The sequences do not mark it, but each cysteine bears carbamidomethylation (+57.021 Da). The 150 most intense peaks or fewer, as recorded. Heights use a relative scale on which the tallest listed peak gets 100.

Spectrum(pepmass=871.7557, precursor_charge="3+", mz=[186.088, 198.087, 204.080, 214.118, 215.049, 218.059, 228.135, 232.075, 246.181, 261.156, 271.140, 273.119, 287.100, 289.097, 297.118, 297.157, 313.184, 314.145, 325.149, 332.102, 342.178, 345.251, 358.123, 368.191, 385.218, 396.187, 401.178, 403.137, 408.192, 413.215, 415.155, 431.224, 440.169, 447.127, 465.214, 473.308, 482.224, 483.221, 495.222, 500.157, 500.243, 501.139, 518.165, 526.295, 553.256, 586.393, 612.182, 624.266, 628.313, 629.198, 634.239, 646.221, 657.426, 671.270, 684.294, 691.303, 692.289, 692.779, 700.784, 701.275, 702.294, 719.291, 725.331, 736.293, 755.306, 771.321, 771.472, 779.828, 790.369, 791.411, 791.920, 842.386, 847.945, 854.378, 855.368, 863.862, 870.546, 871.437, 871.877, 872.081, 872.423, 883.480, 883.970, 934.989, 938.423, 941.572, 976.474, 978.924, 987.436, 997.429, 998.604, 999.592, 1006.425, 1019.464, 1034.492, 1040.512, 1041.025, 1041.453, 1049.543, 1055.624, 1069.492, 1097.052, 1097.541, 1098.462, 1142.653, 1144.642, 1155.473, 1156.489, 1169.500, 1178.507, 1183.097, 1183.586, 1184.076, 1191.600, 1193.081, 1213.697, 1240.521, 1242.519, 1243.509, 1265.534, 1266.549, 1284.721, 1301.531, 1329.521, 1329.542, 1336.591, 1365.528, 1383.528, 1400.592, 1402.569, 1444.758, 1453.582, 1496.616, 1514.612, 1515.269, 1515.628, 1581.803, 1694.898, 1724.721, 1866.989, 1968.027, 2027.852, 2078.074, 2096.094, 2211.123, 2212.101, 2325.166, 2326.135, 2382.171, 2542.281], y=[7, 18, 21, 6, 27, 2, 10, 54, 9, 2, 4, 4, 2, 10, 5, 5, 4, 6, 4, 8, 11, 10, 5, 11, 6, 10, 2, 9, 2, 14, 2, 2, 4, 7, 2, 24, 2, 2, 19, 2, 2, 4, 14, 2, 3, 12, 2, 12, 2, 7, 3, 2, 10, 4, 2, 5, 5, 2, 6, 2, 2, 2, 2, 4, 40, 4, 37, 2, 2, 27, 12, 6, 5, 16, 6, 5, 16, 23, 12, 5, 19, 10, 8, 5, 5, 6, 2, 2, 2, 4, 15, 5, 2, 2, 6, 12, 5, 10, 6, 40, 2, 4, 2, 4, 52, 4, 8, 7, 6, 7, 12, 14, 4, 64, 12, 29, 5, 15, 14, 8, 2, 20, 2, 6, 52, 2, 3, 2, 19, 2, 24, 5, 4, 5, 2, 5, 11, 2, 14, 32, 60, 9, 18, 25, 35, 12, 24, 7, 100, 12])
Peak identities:
y2 +VK 246.181
y3 +V 345.251
y4 +Q 473.308
y5 +I 586.393
y6 +A 657.426
y7 +N 771.472
y9 +AV 941.572
y10 +G 998.604
y11 +G 1055.624
y12 +S 1142.653
y13 +A 1213.697
y14 +A 1284.721
y15 +C 1444.758
y16 +H 1581.803
y16^2 791.411
y17 +L 1694.898
y17^2 847.945
y18^2 +A 883.480
y19 +T 1866.989
y20 +T 1968.027
y21 +Q 2096.094
y22 +D 2211.123
y23 +N 2325.166
y24 +G 2382.171
y24^2 1191.600
b2 +AC 232.075
b3 +G 289.097
b4 +N 403.137
b5 +D 518.165
b6 +Q 646.221
b11 1169.500
b12 +C 1329.521
b13 +A 1400.592
b13^2 700.784
b14^2 +A 736.293
b15^2 +S 779.828
b20^2 978.924
b21 +A 2027.852
y21-H2O 2078.074
y22-H2O^2 1097.052
y24-NH3^2 1183.097
b5-H2O 500.157
b5-NH3 501.139
b6-NH3 629.198
b13-NH3 1383.528
b14-H2O 1453.582
b15-NH3^2 771.321
b18-NH3^2 863.862
a2 204.080
a12 1301.531
int. NA 186.088
int. VN 214.118
int. CG 218.059
int. QV 228.135
int. ASGG 273.119
int. GND 287.100
int. CGN 332.102
int. GAVN 342.178
int. GNDQ 415.155
int. HCAA 440.169
int. CGND 447.127
y16^2 13C 791.920
Putative peptide: ACGNDQTTALHCAASGGAVNAIQVVK
Estimated probability: 99%
Calculated monoisotopic mass: 2612.2435 Da
Error: +0.7 ppm
Matched intensity: 60%
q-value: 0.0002

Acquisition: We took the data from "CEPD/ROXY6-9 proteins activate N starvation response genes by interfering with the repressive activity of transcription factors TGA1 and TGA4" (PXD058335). The biological material was derived from Arabidopsis thaliana. Sample conditions: strain: Col-0; material: root; treatment: biotin 150 µM, 1 h; extract: streptavidin pull-down of biotinylated proteins. The proteins had been digested by trypsin. Acquired on Q Exactive HF. These are deconvoluted peaks, so an ion of higher charge, the precursor included, can appear at its 1+ m/z.